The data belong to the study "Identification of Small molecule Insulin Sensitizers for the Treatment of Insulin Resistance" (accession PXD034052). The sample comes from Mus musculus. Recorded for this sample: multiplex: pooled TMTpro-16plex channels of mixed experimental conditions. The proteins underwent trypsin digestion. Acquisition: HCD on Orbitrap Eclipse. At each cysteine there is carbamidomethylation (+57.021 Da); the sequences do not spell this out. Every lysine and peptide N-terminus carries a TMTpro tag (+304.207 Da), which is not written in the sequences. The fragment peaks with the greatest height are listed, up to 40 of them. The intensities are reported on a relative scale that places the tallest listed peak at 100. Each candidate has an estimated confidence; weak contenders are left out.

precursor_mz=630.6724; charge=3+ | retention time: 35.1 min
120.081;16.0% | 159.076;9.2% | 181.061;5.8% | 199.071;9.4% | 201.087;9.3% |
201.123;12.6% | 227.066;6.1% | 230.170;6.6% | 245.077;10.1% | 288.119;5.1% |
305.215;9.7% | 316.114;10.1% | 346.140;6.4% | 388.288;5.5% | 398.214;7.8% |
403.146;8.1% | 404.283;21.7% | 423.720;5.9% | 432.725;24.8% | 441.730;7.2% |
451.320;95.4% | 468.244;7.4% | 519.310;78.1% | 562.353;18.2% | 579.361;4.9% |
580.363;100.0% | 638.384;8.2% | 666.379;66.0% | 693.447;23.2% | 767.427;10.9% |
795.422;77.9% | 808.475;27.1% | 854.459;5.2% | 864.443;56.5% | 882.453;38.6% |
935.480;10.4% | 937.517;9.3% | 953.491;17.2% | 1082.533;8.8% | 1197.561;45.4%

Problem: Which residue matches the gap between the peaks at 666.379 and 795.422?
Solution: A residue mass of 129.043, that of glutamate (E), matches the observed gap of 129.043.

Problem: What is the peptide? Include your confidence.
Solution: VDFESAEDLEK
Probability: 99%

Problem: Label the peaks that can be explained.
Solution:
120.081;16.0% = imm. F | 159.076;9.2% = SA internal | 181.061;5.8% = unknown | 199.071;9.4% = unknown | 201.087;9.3% = AE internal |
201.123;12.6% = unknown | 227.066;6.1% = ED-H2O internal | 230.170;6.6% = unknown | 245.077;10.1% = ED internal | 288.119;5.1% = ESA internal |
305.215;9.7% = whole tag | 316.114;10.1% = AED internal | 346.140;6.4% = unknown | 388.288;5.5% = unknown | 398.214;7.8% = unknown |
403.146;8.1% = SAED internal | 404.283;21.7% = b1+ | 423.720;5.9% = unknown | 432.725;24.8% = unknown | 441.730;7.2% = unknown |
451.320;95.4% = y1+ | 468.244;7.4% = unknown | 519.310;78.1% = b2+ | 562.353;18.2% = y2-H2O+ | 579.361;4.9% = unknown |
580.363;100.0% = y2+ | 638.384;8.2% = a3+ | 666.379;66.0% = b3+ | 693.447;23.2% = y3+ | 767.427;10.9% = a4+ |
795.422;77.9% = b4+ | 808.475;27.1% = y4+ | 854.459;5.2% = a5+ | 864.443;56.5% = b5-H2O+ | 882.453;38.6% = b5+ |
935.480;10.4% = b6-H2O+ | 937.517;9.3% = y5+ | 953.491;17.2% = b6+ | 1082.533;8.8% = b7+ | 1197.561;45.4% = b8+

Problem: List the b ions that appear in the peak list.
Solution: b1, b2, b3, b4, b5, b6, b7 and b8.

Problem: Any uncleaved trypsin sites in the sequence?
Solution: No missed sites.

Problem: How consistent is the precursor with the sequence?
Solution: m/z calculated: 630.6711. Resulting error: +2.0 ppm.